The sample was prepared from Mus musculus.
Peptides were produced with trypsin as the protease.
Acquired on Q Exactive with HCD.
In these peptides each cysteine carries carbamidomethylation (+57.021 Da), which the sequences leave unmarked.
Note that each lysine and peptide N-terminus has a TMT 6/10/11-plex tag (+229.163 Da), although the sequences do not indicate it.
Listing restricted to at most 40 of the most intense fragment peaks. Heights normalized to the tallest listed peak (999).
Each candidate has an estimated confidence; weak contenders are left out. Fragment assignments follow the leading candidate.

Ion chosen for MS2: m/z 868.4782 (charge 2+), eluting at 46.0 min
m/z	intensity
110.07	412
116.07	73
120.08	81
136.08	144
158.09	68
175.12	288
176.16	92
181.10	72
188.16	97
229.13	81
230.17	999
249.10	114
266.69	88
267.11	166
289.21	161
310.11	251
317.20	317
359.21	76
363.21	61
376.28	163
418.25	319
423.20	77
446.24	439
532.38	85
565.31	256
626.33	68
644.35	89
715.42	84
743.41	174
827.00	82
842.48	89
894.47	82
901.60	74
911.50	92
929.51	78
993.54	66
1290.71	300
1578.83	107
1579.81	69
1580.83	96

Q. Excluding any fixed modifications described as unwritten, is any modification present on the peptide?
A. No, none.

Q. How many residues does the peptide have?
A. It contains 14 residues.

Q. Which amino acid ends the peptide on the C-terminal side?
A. Arginine, symbol R.

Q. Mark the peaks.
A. y1 175.12, y5 565.31, y8 894.47, y9 993.54, y12 1290.71, b1 317.20, b2 446.24, b4 644.35, b5 743.41, b6 842.48, b7 929.51, y1-NH3 158.09, y2-NH3 229.13, b4-H2O 626.33, b7-H2O 911.50, a1 289.21, a2 418.25, a5 715.42, Imm-Y 136.08, tag ion 230.17

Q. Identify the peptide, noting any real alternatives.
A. {"SEPTVVSLEYGVAR": "firm, 99%"}

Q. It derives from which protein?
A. Phosphatidylinositol-3,5-bisphosphate 3-phosphatase MTMR6 (Mtmr6, Q8VE11), residues 601 to 614.

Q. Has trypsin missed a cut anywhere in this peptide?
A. No, none.

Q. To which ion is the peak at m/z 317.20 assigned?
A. That peak, m/z 317.20, is b1: the first residue (S), charge 1+.

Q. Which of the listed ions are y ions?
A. y1, y5, y8, y9 and y12.